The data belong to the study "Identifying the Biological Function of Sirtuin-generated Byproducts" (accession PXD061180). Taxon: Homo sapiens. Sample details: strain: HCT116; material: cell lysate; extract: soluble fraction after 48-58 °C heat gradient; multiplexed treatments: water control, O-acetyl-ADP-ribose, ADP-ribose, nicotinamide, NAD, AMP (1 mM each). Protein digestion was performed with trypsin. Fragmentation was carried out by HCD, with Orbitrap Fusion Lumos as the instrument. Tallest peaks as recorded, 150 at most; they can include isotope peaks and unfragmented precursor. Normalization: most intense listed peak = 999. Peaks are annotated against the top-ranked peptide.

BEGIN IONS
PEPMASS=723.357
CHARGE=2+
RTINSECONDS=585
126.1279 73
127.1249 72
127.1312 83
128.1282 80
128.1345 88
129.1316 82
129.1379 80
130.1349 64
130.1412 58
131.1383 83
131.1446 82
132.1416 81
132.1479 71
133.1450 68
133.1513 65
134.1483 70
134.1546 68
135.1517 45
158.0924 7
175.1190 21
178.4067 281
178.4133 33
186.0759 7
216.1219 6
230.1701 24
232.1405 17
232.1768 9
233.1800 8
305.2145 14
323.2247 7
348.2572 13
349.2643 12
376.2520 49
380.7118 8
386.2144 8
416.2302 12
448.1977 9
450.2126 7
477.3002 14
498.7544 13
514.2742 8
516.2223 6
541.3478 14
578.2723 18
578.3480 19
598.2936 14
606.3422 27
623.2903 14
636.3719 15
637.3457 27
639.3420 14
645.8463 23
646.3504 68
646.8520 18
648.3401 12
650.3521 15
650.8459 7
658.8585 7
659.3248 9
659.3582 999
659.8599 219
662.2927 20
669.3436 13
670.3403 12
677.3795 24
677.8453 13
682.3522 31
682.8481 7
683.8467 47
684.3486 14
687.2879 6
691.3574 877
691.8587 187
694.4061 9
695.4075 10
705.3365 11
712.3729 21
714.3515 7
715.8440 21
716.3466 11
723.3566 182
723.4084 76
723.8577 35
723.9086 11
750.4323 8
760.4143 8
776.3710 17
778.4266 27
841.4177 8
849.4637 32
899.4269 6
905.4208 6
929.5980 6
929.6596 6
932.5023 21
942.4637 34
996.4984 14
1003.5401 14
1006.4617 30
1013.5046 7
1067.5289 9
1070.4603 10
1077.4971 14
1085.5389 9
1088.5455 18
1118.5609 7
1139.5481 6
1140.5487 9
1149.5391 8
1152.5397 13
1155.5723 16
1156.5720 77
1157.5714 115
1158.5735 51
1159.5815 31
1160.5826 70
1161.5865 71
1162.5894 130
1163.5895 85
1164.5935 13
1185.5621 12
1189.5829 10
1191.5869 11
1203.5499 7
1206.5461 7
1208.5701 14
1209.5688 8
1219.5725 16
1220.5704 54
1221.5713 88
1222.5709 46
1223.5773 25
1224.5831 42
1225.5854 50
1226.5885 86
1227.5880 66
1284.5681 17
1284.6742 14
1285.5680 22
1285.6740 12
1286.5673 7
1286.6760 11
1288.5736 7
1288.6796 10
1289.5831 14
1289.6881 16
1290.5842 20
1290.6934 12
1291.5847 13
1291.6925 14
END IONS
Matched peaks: 175.1190 -> y1, 232.1405 -> y2, 450.2126 -> y4, 1070.4603 -> y10, 376.2520 -> b1, 477.3002 -> b2, 606.3422 -> b3, 677.3795 -> b4, 778.4266 -> b5, 849.4637 -> b6, 996.4984 -> b7, 1067.5289 -> b8, 158.0924 -> y1-NH3, 386.2144 -> y4-CH4SO, 705.3365 -> y7-CH4SO, 776.3710 -> y8-CH4SO, 905.4208 -> y9-CH4SO, 1006.4617 -> y10-CH4SO, 760.4143 -> b5-H2O, 932.5023 -> b7-CH4SO, 1003.5401 -> b8-CH4SO, 348.2572 -> a1, 578.3480 -> a3, 750.4323 -> a5, 691.3574 -> p-CH4SO 2+, 714.3515 -> p-H2O 2+, 723.3566 -> p 2+, 305.2145 -> whole tag, 126.1279 -> reporter, 127.1249 -> reporter, 127.1312 -> reporter, 128.1282 -> reporter, 128.1345 -> reporter, 129.1316 -> reporter, 129.1379 -> reporter, 130.1349 -> reporter, 130.1412 -> reporter, 131.1383 -> reporter, 131.1446 -> reporter, 132.1416 -> reporter, 132.1479 -> reporter, 133.1450 -> reporter, 133.1513 -> reporter, 134.1483 -> reporter, 134.1546 -> reporter, 135.1517 -> reporter, 691.8587 -> p-CH4SO 2+ isotope, 723.8577 -> p 2+ isotope
Proposed peptide: (tmtpro)-ATEATAM(ox)AM(ox)GR
Match confidence: very high
Close rivals: none found
Formula: C51[13C]7H101N15[15N]2O21S2 | Share of listed intensity explained: 44% | Bond coverage: 10 of 10 | Order not fixed by the main ion series: none